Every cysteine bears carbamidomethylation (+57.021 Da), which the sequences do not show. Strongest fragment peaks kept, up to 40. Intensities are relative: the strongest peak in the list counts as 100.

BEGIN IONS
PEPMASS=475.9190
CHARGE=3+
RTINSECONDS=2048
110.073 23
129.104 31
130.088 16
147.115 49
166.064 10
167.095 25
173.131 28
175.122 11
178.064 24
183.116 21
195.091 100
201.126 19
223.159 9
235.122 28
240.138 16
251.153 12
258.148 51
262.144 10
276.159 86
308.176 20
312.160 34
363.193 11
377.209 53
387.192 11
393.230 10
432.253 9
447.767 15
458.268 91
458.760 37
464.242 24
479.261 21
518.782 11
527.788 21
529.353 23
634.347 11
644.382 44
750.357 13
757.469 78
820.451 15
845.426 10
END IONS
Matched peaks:
ion	m/z
y(1)	147.115
y(2)	262.144
y(3)	363.193
y(4)	464.242
y(6)	634.347
y(8)	820.451
y(9)++	479.261
y(10)++	527.788
y(1)-H2O	129.104
y(1)-NH3	130.088
y(10)-H2O++	518.782
b(8)-H2O	845.426
immonium H	110.073
ID: EEIPHSVAVTTDK (99%)
Modifications: none
Calculated monoisotopic mass: 1424.7147 Da
Cleavages seen: 8 of 12
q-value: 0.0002
Source protein: GTPase Era (era, A0A2X0PX26)
Taxon: Brochothrix thermosphacta

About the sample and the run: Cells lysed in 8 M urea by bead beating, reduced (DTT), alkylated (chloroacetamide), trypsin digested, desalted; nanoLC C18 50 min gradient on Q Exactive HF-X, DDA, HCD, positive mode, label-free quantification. Recorded for this sample: material: bacterial cells; medium: meat simulation medium; time: exponential growth phase. The digesting enzyme was trypsin. The peptide ions were fragmented by HCD; the mass spectrometer was Q Exactive HF-X.